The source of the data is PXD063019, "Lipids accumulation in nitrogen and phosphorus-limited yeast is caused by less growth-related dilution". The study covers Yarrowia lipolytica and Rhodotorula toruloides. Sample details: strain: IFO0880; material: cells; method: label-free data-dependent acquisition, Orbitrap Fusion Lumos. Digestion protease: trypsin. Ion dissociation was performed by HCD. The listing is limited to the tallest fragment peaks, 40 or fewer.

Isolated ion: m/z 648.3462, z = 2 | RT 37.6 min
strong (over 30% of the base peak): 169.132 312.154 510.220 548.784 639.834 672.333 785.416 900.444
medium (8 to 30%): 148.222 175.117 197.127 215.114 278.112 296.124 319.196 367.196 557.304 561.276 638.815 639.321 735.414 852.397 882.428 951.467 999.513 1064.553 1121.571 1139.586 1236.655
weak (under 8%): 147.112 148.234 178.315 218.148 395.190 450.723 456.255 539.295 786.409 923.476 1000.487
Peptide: RFQEYQVIGR - confident, 99%
Modified residues: none
Molecular formula: C58H90N18O16
Calculated monoisotopic mass: 1294.6782 Da
Precursor mass error: -0.3 ppm
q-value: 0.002
Observed mass: 1294.678 Da
Order not fixed by the main ion series: F2-E4, Y5-Q6
Ion assignments: [(175.117, "y1"), (215.114, "y2-NH3"), (561.276, "b4"), (639.834, "parent-NH3^2"), (735.414, "y6"), (852.397, "b6"), (923.476, "a7"), (951.467, "b7"), (1064.553, "b8"), (1121.571, "b9"), (1139.586, "y9")]